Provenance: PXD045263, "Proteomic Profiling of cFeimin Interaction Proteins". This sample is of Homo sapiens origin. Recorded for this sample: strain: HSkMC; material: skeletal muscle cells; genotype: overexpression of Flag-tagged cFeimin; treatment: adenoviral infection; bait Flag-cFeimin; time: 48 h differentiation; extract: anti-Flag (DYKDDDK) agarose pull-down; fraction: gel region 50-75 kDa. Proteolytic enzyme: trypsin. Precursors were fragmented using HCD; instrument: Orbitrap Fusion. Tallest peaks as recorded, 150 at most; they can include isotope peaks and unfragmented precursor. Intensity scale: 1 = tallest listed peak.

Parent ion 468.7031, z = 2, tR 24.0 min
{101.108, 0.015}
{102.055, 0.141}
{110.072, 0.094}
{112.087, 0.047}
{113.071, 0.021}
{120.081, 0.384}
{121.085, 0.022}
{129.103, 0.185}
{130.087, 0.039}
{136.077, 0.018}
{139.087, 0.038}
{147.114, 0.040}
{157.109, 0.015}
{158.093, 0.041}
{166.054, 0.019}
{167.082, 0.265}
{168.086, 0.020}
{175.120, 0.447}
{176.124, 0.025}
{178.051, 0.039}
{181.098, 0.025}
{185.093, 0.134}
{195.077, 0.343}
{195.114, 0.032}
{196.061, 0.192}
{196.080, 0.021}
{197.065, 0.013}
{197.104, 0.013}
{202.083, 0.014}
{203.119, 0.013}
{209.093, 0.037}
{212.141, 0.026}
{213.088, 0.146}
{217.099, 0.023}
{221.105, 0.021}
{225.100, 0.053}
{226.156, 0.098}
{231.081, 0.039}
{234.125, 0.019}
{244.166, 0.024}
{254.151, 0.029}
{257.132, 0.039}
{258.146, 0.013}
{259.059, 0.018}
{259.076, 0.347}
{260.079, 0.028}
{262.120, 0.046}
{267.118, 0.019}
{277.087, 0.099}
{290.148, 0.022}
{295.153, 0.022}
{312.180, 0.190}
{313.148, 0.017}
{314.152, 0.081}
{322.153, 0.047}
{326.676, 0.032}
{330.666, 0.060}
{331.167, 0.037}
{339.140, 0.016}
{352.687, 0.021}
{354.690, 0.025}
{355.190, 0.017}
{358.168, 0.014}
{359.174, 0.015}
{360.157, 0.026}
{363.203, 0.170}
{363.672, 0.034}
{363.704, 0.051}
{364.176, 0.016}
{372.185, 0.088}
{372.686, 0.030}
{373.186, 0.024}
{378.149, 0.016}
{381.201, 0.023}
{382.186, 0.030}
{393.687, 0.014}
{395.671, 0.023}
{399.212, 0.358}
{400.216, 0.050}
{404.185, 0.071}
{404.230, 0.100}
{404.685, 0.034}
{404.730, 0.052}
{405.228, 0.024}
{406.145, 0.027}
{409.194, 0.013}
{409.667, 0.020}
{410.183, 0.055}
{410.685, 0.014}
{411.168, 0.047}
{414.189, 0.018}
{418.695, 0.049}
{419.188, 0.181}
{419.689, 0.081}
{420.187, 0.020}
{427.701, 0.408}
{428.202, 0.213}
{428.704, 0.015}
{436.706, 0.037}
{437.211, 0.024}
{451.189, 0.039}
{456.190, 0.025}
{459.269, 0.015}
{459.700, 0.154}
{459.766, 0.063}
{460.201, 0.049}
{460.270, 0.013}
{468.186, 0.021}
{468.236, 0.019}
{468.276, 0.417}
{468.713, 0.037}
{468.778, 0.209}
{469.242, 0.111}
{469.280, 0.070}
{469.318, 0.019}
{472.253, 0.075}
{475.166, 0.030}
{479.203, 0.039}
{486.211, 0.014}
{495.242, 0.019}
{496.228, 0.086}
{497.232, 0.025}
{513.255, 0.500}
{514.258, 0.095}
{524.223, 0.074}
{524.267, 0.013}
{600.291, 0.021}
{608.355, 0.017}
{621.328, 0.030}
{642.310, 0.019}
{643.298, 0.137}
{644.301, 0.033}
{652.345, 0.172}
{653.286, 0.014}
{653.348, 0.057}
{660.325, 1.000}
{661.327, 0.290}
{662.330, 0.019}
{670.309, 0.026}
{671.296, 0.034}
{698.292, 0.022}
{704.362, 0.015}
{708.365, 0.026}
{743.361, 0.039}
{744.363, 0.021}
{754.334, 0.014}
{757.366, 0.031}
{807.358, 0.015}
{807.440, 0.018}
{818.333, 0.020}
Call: EM[Oxidation]FNSHR 99%
Modified residues: oxidation on M2 | Molecular formula: C38H57N13O13S | Backbone bonds with an ion: 6 of 6 | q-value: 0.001 | Source protein: Forkhead box protein C2 (FOXC2, Q99958) | Location: 452-458 | Species: Homo sapiens | Neutral mass: 935.392 Da | Order taken from the database: none
Marked peaks:
* 175.12 = y1
* 312.18 = y2
* 399.21 = y3
* 513.26 = y4
* 257.13 = y4^2+
* 660.33 = y5
* 330.67 = y5^2+
* 807.36 = y6
* 404.19 = y6^2+
* 277.09 = b2
* 157.11 = y1-H2O
* 158.09 = y1-NH3
* 295.15 = y2-NH3
* 381.20 = y3-H2O
* 382.19 = y3-NH3
* 495.24 = y4-H2O
* 496.23 = y4-NH3
* 642.31 = y5-H2O
* 643.30 = y5-NH3
* 322.15 = y5-NH3^2+
* 743.36 = y6-CH4SO
* 372.19 = y6-CH4SO^2+
* 395.67 = y6-NH3^2+
* 213.09 = b2-CH4SO
* 259.08 = b2-H2O
* 360.16 = b3-CH4SO
* 406.15 = b3-H2O
* 698.29 = b6-CH4SO
* 102.06 = a1
* 436.71 = precursor-CH4SO^2+
* 459.70 = precursor-H2O^2+
* 197.10 = int SH-CO
* 202.08 = int NS
* 225.10 = int SH
* 234.13 = int FN-CO
* 262.12 = int FN
* 339.14 = int NSH
* 486.21 = int FNSH
* 110.07 = immonium H
* 112.09 = immonium R-NH3
* 120.08 = immonium F
* 121.09 = immonium F M+1
* 176.12 = y1 M+1
* 260.08 = b2-H2O M+1
* 331.17 = y5^2+ M+1
* 372.69 = y6-CH4SO^2+ M+1
* 373.19 = y6-CH4SO^2+ M+2
* 400.22 = y3 M+1
* 404.69 = y6^2+ M+1
* 437.21 = precursor-CH4SO^2+ M+1
* 460.20 = precursor-H2O^2+ M+1
* 497.23 = y4-NH3 M+1
* 514.26 = y4 M+1
* 644.30 = y5-NH3 M+1
* 661.33 = y5 M+1
* 662.33 = y5 M+2
* 744.36 = y6-CH4SO M+1